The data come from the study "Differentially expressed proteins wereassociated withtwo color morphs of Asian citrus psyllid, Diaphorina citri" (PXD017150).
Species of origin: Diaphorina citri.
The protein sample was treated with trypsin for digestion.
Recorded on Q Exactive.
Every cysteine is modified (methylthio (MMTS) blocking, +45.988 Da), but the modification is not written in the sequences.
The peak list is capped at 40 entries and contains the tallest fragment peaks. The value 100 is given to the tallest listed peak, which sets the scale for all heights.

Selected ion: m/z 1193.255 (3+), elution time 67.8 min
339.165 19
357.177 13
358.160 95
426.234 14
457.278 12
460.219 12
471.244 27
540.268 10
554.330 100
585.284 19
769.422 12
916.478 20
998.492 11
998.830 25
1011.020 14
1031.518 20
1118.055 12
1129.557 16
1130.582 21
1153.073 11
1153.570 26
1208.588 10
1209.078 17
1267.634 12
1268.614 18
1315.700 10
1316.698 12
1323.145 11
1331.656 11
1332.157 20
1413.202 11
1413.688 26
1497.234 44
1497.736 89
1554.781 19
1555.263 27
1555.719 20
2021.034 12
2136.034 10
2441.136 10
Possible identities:
1. DIELNPAYQTQAVDNFNSELGKVDFSQPPAAAK, 90%
PTMs: none
Elemental formula: C158H241N41O54
Share of listed intensity explained: 70%
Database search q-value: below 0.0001
Protein: Serine protease inhibitor 3/4 isoform X1 (LOC103518206, A0A3Q0JCE8)
Protein positions: 79-111
Organism: Diaphorina citri
Measured neutral mass: 3576.743 Da
Order taken from the database: D1-E3, P6-A7, Y8-Q9, T10-Q11, A12-L20, G21-K22, S26-Q27, P29-K33
Identified fragments:
339.165	internal-ELN-H2O
357.177	internal-ELN
358.160	b3
457.278	y5
460.219	internal-PAYQ
471.244	b4
554.330	y6
585.284	b5
769.422	y8
916.478	y9
1031.518	y10
1130.582	y11
1153.073	y22++
1153.570	y22++ isotope
1208.588	y23-NH3++
1267.634	y24++
1315.700	y13
1316.698	y13 isotope
1331.656	b24++
1332.157	b24++ isotope
1413.202	y26++
1497.234	y28++
1497.736	y28++ isotope